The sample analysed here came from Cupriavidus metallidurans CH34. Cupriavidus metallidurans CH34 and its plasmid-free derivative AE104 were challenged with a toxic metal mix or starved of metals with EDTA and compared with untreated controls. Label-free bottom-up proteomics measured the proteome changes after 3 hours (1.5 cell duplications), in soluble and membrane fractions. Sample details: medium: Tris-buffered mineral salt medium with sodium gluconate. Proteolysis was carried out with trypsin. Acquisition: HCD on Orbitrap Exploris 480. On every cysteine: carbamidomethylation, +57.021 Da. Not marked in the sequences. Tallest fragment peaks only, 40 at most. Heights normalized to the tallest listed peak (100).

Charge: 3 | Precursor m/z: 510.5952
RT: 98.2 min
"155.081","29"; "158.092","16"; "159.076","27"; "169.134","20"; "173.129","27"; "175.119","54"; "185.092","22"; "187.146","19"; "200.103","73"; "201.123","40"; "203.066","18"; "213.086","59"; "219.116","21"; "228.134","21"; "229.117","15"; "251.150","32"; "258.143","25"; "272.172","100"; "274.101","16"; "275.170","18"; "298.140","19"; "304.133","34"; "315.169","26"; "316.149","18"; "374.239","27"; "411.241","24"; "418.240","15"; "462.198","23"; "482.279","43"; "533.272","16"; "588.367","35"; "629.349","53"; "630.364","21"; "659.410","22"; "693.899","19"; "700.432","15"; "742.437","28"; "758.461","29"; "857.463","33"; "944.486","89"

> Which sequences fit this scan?
* GAAASDLSDIFAHVR (prob. 99%)

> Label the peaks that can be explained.
175.119 is y1 +R, 411.241 is y3 +HV, 482.279 is y4 +A, 629.349 is y5 +F, 742.437 is y6 +I, 857.463 is y7 +D, 944.486 is y8 +S, 200.103 is b3 +GAA, 158.092 is y1-NH3, 274.101 is internal ASD, 298.140 is internal SDL-H2O, 316.149 is internal SDL

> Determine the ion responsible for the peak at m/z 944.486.
Peak m/z 944.486 -> y8: the last 8 residues (SDIFAHVR), charge 1+.

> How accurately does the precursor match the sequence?
From the calculated m/z, 510.5951, an error of +0.2 ppm follows.